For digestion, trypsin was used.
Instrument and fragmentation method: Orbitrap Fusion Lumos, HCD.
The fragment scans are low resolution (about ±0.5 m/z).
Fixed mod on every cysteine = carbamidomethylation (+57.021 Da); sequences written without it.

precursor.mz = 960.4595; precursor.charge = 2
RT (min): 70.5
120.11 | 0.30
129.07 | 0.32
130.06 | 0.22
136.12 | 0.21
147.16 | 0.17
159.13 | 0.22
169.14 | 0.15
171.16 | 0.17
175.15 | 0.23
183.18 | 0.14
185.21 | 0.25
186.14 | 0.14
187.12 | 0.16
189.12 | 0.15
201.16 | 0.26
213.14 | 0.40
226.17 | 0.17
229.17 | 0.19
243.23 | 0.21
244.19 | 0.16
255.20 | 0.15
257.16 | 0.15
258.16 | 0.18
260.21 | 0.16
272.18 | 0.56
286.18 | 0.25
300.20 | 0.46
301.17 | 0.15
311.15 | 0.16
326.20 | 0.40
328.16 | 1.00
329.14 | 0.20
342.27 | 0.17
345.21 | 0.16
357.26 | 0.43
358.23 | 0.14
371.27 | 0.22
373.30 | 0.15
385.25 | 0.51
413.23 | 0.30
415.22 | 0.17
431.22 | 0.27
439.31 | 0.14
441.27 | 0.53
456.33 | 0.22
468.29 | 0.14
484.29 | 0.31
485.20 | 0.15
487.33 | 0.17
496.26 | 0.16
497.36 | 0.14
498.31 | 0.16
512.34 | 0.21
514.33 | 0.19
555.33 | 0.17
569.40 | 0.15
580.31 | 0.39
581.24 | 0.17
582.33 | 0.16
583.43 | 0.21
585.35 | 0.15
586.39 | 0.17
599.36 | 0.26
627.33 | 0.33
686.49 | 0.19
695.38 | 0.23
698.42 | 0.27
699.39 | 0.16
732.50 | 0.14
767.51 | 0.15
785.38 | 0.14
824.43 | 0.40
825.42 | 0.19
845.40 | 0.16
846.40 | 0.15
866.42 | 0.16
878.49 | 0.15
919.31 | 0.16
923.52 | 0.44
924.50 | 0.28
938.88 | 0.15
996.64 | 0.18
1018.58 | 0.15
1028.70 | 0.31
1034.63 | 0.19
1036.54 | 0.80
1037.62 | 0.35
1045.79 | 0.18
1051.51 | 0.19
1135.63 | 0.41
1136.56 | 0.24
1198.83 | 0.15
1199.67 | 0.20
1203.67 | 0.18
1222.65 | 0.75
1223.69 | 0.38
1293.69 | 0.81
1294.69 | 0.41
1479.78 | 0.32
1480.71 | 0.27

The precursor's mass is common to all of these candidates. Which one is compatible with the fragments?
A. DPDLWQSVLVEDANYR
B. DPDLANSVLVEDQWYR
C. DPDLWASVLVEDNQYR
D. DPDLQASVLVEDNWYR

It is C, DPDLWASVLVEDNQYR. Ion matches (b and y): 10 for A, 8 for B, 16 for C and 6 for D.

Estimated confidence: near certain, 99%
Peaks accounted for: imm(Y) = 136.12; imm(W) = 159.13; y1 = 175.15; a2 = 185.21; b2 = 213.14; a3 = 300.20; b3 = 328.16; a4 = 413.23; b4 = 441.27; y4 = 580.31; y4 M+1 = 581.24; a5 = 599.36; b5 = 627.33; y5 = 695.38; b6 = 698.42; b6 M+1 = 699.39; b7 = 785.38; y6 = 824.43; y6 M+1 = 825.42; b8-H2O = 866.42; y7 = 923.52; y7 M+1 = 924.50; y8-H2O = 1018.58; y8 = 1036.54; y8 M+1 = 1037.62; y9 = 1135.63; y9 M+1 = 1136.56; y10 = 1222.65; y10 M+1 = 1223.69; y11 = 1293.69; y11 M+1 = 1294.69; y12 = 1479.78; y12 M+1 = 1480.71